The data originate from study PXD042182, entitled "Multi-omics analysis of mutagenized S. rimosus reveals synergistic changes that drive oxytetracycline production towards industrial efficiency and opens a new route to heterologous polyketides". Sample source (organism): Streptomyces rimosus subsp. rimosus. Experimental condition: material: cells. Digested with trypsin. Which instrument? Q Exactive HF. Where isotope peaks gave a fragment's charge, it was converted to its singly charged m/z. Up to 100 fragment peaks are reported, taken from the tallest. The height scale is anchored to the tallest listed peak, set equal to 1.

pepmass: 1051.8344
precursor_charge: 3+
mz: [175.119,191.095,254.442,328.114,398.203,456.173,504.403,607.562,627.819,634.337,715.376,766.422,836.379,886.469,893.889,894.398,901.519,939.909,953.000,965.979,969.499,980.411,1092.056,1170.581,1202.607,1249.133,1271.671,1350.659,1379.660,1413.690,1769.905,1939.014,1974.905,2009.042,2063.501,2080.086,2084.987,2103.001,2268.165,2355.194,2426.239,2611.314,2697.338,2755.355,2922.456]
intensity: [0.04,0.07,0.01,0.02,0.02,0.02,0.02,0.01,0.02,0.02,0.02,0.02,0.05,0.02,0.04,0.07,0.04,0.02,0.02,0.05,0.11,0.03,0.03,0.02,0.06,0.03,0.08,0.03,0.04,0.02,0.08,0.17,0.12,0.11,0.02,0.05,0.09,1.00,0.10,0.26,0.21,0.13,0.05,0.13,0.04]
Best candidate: DDPAGSGGAASSTAAPAPAATGTPPSAERPPHQR
Chance of being right: 0.90
Chemical formula: C130H205N43O49
Calculated monoisotopic mass: 3152.4871 Da
Error: -1.8 ppm
Backbone bonds with an ion: 16 of 33
Source protein: 1,4-alpha-glucan branching enzyme GlgB (glgB, A0ABY3YZ73)
Position in protein: 45-78
Protein's organism: Streptomyces rimosus
Observed mass: 3152.481 Da
Annotation:
y1: 175.119
y5: 634.337
y11: 1271.671
y13^2+: 715.376
y17: 1769.905
y19^2+: 969.499
y20: 2009.042
y21: 2080.086
y23: 2268.165
y24: 2355.194
y25: 2426.239
y26^2+: 1249.133
y28: 2611.314
y30: 2755.355
y31^2+: 1413.690
b3: 328.114
b5: 456.173
y11-NH3^2+: 627.819
PAATG internal: 398.203